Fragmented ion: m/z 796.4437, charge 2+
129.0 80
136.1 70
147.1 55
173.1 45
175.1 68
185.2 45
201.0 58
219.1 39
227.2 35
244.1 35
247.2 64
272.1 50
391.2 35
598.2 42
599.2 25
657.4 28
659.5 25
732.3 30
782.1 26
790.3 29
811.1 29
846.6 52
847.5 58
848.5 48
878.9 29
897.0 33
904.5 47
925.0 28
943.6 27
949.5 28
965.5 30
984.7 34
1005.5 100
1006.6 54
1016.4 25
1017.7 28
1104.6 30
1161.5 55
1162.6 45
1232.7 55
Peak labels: 175.1: y1; 219.1: a2; 247.2: b2; 790.3: y8; 847.5: y9; 1005.5: y11; 1006.6: y11 13C; 1104.6: y12; 1161.5: y13; 1162.6: y13 13C; 1232.7: y14
Top hit: VFIAGVGTGGTLTGVSR
Confidence: 99%
PTMs: none
Elemental formula: C70H118N20O22
Monoisotopic mass: 1590.8730 Da
Mass error: -0.1 ppm
Bonds covered: 8 of 16
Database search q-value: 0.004
Specificity: one end was not made by the enzyme

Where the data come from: Digestion protease: trypsin. Note that the data were acquired on Orbitrap Fusion with HCD fragmentation. Fragment tolerance: 0.5 m/z.